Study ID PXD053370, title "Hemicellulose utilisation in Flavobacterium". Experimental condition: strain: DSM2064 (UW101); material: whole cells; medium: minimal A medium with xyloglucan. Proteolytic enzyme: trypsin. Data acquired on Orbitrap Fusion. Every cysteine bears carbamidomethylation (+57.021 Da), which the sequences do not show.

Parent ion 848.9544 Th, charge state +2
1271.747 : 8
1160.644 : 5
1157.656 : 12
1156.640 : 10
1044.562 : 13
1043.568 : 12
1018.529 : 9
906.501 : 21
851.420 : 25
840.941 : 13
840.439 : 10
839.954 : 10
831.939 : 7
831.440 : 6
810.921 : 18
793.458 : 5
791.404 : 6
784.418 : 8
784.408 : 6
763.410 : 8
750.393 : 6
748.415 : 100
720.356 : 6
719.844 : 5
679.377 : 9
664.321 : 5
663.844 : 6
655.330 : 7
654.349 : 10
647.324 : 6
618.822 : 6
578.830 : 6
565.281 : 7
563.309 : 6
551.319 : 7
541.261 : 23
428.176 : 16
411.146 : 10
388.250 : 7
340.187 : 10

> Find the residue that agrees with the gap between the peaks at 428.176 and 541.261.
Subtraction gives 113.085, which matches the residue mass of leucine or isoleucine (L/I) (113.084).

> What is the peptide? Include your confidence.
SNPEILHNIQYQIK
Estimated confidence: very high

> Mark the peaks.
388.250 y3 | 551.319 y4 | 679.377 y5 | 906.501 y7 | 1043.568 y8 | 1156.640 y9 | 578.830 y9^2+ | 748.415 y12^2+ | 428.176 b4 | 541.261 b5 | 654.349 b6 | 791.404 b7 | 1018.529 b9 | 655.330 b11^2+ | 411.146 b4-NH3 | 565.281 b10-NH3^2+ | 763.410 a7 | 839.954 precursor-H2O^2+ | 840.439 precursor-NH3^2+ | 340.187 internal-PEI | 840.941 precursor-NH3^2+ iso1 | 1044.562 y8 iso1

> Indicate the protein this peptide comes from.
DNA mismatch repair protein MutS (mutS, A0ABY0M578, Flavobacterium anhuiense), residues 333 to 346 (not unique: other genes encoding it, 1).